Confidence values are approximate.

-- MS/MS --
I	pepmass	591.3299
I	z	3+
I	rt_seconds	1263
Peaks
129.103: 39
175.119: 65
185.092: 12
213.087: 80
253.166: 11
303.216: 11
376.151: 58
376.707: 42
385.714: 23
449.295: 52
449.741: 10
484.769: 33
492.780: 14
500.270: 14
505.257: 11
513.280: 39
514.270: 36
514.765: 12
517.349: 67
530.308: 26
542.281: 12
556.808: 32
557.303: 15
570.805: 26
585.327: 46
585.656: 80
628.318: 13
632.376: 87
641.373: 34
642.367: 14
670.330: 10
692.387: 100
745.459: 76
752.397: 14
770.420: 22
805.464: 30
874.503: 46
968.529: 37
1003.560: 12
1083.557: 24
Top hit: LRNEKEQELDTLKR (confidence 99%)
Mods: none; Chemical formula: C74H130N24O26; Error: +5.1 ppm; Intensity explained: 57%; Protein: DNA topoisomerase 2-alpha (TOP2A, P11388); Location: 1147-1160; Precursor neutral mass: 1770.968 Da
Assignments: 175.119 is y1; 253.166 is b2-NH3; 303.216 is y2; 376.707 is b6-H2O(2+); 385.714 is b6(2+); 449.741 is b7(2+); 492.780 is y8-H2O(2+); 505.257 is b8-H2O(2+); 513.280 is b4; 514.270 is b8(2+); 517.349 is y4; 557.303 is y9-H2O(2+); 570.805 is b9(2+); 585.327 is precursor-H2O(3+); 585.656 is precursor-NH3(3+); 628.318 is b10(2+); 632.376 is y5; 641.373 is b5; 670.330 is b11-NH3(2+); 745.459 is y6; 770.420 is b6; 874.503 is y7

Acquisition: Sample: Homo sapiens. The sample: extract: whole proteome; method: triplex SILAC (light/medium/heavy), basic reversed-phase fractionation, Q Exactive; silac mix: light DMSO, medium lenalidomide 1 uM, heavy lenalidomide 10 uM; fraction: 13. Digested with trypsin. The method of fragmentation was HCD.